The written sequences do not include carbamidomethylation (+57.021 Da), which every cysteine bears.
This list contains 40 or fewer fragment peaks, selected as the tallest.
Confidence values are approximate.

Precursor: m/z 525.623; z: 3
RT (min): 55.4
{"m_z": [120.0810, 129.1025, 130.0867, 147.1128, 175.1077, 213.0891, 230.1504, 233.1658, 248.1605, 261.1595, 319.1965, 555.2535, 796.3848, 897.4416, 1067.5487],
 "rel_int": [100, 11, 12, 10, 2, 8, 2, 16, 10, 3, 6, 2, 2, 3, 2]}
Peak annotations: 147.1128 y1 +K, 248.1605 y2 +T, 319.1965 y3 +A, 261.1595 b2 +FL, 129.1025 y1-H2O, 130.0867 y1-NH3, 230.1504 y2-H2O, 233.1658 a2, 213.0891 internal PD, 120.0810 imm. F
Potential peptides:
1. FLADRPDAGITVATK 90%
Calculated monoisotopic mass: 1573.8464 Da; Share of listed intensity explained: 94%; Backbone bonds with an ion: 4 of 14; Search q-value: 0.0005; Order taken from the database: F1-L2, A3-V12

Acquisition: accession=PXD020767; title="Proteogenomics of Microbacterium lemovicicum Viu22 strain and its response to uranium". Taxon: Microbacterium sp. LEw-1055. Conditions of this sample: strain: Viu22. Protein digestion was performed with trypsin. Acquisition instrument: Q Exactive HF.